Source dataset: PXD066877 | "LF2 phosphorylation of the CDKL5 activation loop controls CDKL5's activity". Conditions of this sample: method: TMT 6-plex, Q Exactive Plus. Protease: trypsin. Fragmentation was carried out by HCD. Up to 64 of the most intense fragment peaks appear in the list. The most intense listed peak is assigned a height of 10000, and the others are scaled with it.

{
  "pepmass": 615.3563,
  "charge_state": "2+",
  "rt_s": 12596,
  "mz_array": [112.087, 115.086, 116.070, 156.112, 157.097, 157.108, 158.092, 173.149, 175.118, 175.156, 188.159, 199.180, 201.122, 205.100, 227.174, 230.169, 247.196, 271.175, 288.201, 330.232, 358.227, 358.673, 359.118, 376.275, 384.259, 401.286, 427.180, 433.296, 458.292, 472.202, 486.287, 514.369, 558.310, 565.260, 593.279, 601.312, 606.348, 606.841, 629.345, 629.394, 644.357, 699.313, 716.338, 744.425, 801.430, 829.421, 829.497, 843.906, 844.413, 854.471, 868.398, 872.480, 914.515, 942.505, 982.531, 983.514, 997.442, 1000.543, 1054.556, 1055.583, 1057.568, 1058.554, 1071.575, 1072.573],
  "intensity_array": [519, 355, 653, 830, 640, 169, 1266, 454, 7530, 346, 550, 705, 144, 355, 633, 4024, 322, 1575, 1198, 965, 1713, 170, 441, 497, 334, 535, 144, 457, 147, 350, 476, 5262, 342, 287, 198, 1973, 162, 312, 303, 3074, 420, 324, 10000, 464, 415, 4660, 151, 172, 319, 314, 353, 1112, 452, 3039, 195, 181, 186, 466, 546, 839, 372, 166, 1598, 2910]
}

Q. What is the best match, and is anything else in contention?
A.
  [TMT6plex]-QQDDILIR: 0.99

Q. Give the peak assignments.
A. [(175.118, "y1 +R"), (288.201, "y2 +I"), (401.286, "y3 +L"), (514.369, "y4 +I"), (629.394, "y5 +D"), (744.425, "y6 +D"), (872.480, "y7 +Q"), (358.227, "b1 +[TMT6plex]-Q"), (486.287, "b2 +Q"), (601.312, "b3 +D"), (716.338, "b4 +D"), (829.421, "b5 +I"), (942.505, "b6 +L"), (1055.583, "b7 +I"), (157.108, "y1-H2O"), (158.092, "y1-NH3"), (271.175, "y2-NH3"), (384.259, "y3-NH3"), (854.471, "y7-H2O"), (699.313, "b4-NH3"), (330.232, "a1"), (458.292, "a2"), (801.430, "a5"), (914.515, "a6"), (606.348, "prec-H2O 2+"), (606.841, "prec-NH3 2+"), (199.180, "internal-IL-CO"), (227.174, "internal-IL"), (359.118, "internal-QDD"), (472.202, "internal-QDDI"), (112.087, "imm. R-NH3"), (230.169, "whole tag")]

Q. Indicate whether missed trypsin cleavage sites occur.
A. Missed sites: 0.

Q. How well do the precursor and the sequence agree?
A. The m/z should be 615.3562 in theory, so the error is +0.2 ppm.

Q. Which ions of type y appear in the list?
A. y1, y2, y3, y4, y5, y6 and y7.

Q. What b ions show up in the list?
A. b1, b2, b3, b4, b5, b6 and b7.